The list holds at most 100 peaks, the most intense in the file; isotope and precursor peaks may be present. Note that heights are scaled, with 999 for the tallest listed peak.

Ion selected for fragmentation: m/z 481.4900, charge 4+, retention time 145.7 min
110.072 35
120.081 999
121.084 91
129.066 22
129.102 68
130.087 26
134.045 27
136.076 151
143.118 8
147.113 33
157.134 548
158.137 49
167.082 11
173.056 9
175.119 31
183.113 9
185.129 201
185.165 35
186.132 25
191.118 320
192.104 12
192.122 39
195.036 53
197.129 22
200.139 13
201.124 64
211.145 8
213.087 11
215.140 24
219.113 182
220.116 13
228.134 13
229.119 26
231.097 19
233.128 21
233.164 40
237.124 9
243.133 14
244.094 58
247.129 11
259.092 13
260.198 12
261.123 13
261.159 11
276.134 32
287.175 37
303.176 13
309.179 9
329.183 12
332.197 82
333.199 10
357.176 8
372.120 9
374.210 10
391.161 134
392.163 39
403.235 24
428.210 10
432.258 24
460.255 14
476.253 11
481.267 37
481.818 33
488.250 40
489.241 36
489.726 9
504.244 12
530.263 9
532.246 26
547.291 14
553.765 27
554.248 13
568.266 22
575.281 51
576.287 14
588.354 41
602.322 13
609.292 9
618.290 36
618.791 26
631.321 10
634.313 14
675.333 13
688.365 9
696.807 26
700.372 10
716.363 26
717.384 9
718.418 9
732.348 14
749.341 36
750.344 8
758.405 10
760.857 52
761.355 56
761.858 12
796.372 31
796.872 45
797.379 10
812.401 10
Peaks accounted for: 147.113 y1 +K, 432.258 y3 +RE, 588.354 y4 +R, 489.241 y7^2 +MEE, 553.765 y8^2 +E, 618.290 y9^2 +E, 732.348 y11^2 +DI, 760.857 y12^2 +G, 796.372 y13^2 +A, 185.129 b2 +AL, 332.197 b3 +F, 403.235 b4 +A, 460.255 b5 +G, 575.281 b6 +D, 688.365 b7 +I, 129.102 y1-H2O, 130.087 y1-NH3, 700.372 y5-NH3, 609.292 y9-H2O^2, 157.134 a2, 547.291 a6, 129.066 int AG, 173.056 int GD, 191.118 int FA-CO, 201.124 int DI-CO, 215.140 int IE-CO, 219.113 int FA, 229.119 int DI, 231.097 int EE-CO, 233.164 int LF-CO, 243.133 int IE, 244.094 int AGD, 259.092 int EE, 261.159 int LF, 276.134 int FAG, 357.176 int AGDI, 391.161 int FAGD, 120.081 Imm-F, 121.084 Imm-F isotope, 158.137 a2 isotope, 186.132 b2 isotope, 192.122 int FA-CO isotope, 220.116 int FA isotope, 333.199 b3 isotope, 392.163 int FAGD isotope, 576.287 b6 isotope, 618.791 y9^2 isotope, 761.355 y12^2 isotope, 761.858 y12^2 2nd isotope, 796.872 y13^2 isotope, 797.379 y13^2 2nd isotope
Candidate peptides:
1) ALFAGDIEEMEERREK, 99%
Modified residues: none
Formula: C81H131N23O29S
Protein: Zinc phosphodiesterase ELAC protein 2 (ELAC2, Q9BQ52)
Position in protein: 769-784
Measured neutral mass: 1921.931 Da

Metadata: Taxon: Homo sapiens. The sample: strain: HEK293T; material: cells; method: Q Exactive, data-dependent MS/MS. Digestion: trypsin. Ions fragmented via HCD.